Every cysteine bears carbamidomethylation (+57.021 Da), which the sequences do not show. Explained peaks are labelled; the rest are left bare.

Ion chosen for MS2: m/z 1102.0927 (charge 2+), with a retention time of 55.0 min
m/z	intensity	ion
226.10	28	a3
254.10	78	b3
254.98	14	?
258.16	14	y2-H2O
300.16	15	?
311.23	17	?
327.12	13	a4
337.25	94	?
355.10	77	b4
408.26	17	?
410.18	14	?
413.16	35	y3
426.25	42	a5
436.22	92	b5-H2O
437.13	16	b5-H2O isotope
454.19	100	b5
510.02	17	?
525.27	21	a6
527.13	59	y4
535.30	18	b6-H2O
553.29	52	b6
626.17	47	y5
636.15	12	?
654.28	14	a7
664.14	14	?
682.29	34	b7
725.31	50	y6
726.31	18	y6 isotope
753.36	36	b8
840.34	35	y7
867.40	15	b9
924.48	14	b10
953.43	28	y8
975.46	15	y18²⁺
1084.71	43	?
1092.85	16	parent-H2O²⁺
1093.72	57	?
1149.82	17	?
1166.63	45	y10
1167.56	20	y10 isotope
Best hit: PGVTVVEANGINVLDVVNHEK
Certainty: 0.99
PTMs: none
Formula: C96H159N27O32
Theoretical neutral mass: 2202.1644 Da
Error: +2.9 ppm
Backbone bonds with an ion: 15 of 20
Protein's organism: Bacillus subtilis
Precursor neutral mass: 2202.171 Da
Cleavage: one end was not made by the enzyme
Order not fixed by the main ion series: P1-V3, N12-V13, H19-K21

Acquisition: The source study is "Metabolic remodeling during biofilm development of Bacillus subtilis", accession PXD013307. The sample originates from Bacillus subtilis subsp. subtilis NCIB 3610 = ATCC 6051 = DSM 10. Protease used: trypsin. Fragmentation type: HCD. Low-resolution MS/MS; allow 0.5 m/z on fragment masses.